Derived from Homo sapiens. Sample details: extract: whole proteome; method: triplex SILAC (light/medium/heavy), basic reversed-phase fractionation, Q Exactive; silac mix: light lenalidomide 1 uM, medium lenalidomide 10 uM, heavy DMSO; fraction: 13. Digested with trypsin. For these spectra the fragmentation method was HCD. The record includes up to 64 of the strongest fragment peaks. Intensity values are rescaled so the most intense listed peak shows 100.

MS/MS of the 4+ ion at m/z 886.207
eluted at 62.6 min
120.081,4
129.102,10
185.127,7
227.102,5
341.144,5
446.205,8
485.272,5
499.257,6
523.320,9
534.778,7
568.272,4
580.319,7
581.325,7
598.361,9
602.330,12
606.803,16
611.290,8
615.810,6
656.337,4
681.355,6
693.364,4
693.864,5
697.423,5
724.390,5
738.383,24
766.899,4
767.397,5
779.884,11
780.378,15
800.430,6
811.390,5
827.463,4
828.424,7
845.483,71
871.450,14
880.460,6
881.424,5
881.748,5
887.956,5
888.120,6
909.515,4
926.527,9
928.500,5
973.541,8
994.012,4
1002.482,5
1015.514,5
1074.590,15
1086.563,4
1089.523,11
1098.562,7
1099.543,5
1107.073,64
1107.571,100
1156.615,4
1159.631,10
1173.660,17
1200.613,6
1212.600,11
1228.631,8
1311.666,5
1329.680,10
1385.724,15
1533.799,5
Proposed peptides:
* KVVGSMPTAGSAGSVPENLNLFPEPGSKSEEIGKK [90%]
Mods: none; Chemical formula: C154H253N41O52S; Calculated mass: 3540.8134 Da; Explained intensity: 58%; Backbone bonds with an ion: 11 of 34; Protein: Stromal membrane-associated protein 2 (SMAP2, Q8WU79); Position in protein: 227-261; Neutral mass: 3540.799 Da
Explained peaks:
y11	1159.631
y11^2	580.319
y13	1385.724
y13^2	693.364
y14^2	766.899
y16^2	880.460
y20^2	1107.073
y20^3	738.383
y21^2	1156.615
y23^2	1228.631
b6	602.330
b8	800.430
b10	928.500
b11	1015.514
b12	1086.563
b14^2	615.810
b15	1329.680
y1-H2O	129.102
y16-H2O^2	871.450
y20-NH3^2	1098.562
b11-H2O^2	499.257
b12-H2O^2	534.778
b14-H2O	1212.600
b14-H2O^2	606.803
b15-H2O	1311.666
b15-H2O^2	656.337
internal PEN	341.144
internal PENLN	568.272
internal PENLNL	681.355
imm F	120.081
y13^2+i	693.864
y14^2+i	767.397
y20^2+i	1107.571